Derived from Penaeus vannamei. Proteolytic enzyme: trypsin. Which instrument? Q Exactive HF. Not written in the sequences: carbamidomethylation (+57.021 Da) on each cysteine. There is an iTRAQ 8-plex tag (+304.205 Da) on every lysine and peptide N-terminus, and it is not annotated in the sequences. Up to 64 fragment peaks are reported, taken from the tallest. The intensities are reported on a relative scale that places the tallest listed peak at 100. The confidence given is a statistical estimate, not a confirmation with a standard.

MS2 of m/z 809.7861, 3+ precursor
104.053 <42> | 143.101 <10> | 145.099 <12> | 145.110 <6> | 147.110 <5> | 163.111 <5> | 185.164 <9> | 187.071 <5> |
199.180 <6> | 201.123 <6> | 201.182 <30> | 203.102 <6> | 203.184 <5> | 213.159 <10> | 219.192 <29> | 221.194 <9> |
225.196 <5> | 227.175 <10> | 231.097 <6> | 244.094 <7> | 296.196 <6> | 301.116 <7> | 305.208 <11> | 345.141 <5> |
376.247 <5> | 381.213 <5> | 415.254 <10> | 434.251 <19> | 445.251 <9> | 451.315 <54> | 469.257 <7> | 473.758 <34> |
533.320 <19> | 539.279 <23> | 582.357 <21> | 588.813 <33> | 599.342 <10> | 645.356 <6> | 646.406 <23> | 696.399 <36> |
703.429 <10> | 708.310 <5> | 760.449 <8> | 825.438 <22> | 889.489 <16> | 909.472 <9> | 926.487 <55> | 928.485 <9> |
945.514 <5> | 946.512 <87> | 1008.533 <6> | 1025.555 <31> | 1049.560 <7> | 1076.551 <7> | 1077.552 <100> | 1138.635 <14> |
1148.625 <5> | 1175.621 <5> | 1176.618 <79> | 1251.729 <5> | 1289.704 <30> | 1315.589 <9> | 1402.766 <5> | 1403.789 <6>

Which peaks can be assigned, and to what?
| m/z | ion |
|---|---|
| 104.053 | M immonium |
| 185.164 | internal-VL-CO |
| 187.071 | internal-GE |
| 199.180 | internal-IL-CO |
| 201.123 | internal-VT |
| 203.102 | internal-TE-CO |
| 213.159 | internal-VL |
| 227.175 | internal-IL |
| 231.097 | internal-TE |
| 244.094 | internal-EN |
| 301.116 | internal-GGEG |
| 345.141 | internal-TEN |
| 434.251 | b1 |
| 451.315 | y1 |
| 533.320 | b2 |
| 582.357 | y2 |
| 646.406 | b3 |
| 696.399 | y3 |
| 703.429 | b4 |
| 760.449 | b5 |
| 825.438 | y4 |
| 889.489 | b6 |
| 909.472 | y5-NH3 |
| 926.487 | y5 |
| 946.512 | b7 |
| 1008.533 | y6-NH3 |
| 1025.555 | y6 |
| 1049.560 | a8 |
| 1077.552 | b8 |
| 1138.635 | y7 |
| 1148.625 | a9 |
| 1176.618 | b9 |
| 1251.729 | y8 |
| 1289.704 | b10 |

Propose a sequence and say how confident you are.
1) EVLGGEGMVILVTENMK | 99%

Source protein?
VWFA domain-containing protein (C7M84_017340, A0A3R7LUJ4), residues 350 to 366; it is shared, with other genes numbering 1.

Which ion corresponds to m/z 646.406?
The signal at m/z 646.406 is annotated b3: the first 3 residues (EVL), charge 1+.

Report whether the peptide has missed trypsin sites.
No.